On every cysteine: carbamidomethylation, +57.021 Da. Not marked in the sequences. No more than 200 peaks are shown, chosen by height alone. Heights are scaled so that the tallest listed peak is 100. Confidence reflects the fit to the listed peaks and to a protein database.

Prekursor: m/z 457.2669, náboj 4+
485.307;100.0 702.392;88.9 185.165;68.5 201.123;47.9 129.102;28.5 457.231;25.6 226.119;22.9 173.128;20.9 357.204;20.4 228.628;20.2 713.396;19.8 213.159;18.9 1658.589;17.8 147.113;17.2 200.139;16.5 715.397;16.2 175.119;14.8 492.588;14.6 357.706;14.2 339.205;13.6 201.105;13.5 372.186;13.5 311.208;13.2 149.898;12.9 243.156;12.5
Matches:
1. AKVDLSTVVLSPMPGAIK - probable
Elemental formula: C82H144N20O24S; Theoretical neutral mass: 1825.0383 Da; Precursor mass error: +0.1 ppm; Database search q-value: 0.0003; From protein: Propionyl-CoA carboxylase alpha chain, mitochondrial (pcca-1, Q19842); Position in protein: 650-667; Organism: Caenorhabditis elegans; Observed mass: 1825.038 Da
What each peak is: 129.10 y1-H2O, 147.11 y1, 200.14 b2, 226.12 PGA internal, 243.16 y5 2+, 339.21 PGAI internal, 357.20 y7 2+, 357.71 y7 2+ isotope, 485.31 y5, 713.40 y7, 715.40 b7

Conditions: The sample originates from Caenorhabditis elegans. Sample details: material: whole animals, neuronal proteins labelled by TurboID; genotype: pkc-1(nj3) loss of function; pan-neuronal TurboID; time: young adult; extract: streptavidin-enriched proteins, total peptides. Digestion enzyme: trypsin. Instrument: Q Exactive HF, HCD.